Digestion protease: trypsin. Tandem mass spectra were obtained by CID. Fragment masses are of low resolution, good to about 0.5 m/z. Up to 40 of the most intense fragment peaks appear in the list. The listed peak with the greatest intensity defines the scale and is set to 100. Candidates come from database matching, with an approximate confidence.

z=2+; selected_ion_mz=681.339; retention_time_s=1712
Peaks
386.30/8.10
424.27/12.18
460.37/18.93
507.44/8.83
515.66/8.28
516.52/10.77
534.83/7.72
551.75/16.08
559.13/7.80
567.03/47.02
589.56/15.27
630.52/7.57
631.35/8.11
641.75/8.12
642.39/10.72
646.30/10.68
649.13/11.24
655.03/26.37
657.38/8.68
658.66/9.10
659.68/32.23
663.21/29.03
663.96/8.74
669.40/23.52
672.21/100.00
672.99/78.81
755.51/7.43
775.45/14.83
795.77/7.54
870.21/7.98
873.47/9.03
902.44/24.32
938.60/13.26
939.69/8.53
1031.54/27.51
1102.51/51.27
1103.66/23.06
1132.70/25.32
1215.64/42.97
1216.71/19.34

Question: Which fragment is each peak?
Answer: b3 424.27; y4 460.37; b8 2+ 516.52; y9 2+ 567.03; b5-NH3 657.38; precursor-H2O 2+ 672.21; b6-H2O 755.51; y7 775.45; b7 902.44; y8 938.60; y8 isotope 939.69; b8 1031.54; b9 1102.51; b9 isotope 1103.66; y9 1132.70; b10 1215.64; b10 isotope 1216.71

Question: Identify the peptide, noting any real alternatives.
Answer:
1) TQH[+57.0215]YSVEEAIK: probable, 90%

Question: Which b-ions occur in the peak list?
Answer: b3, b7, b8, b9 and b10.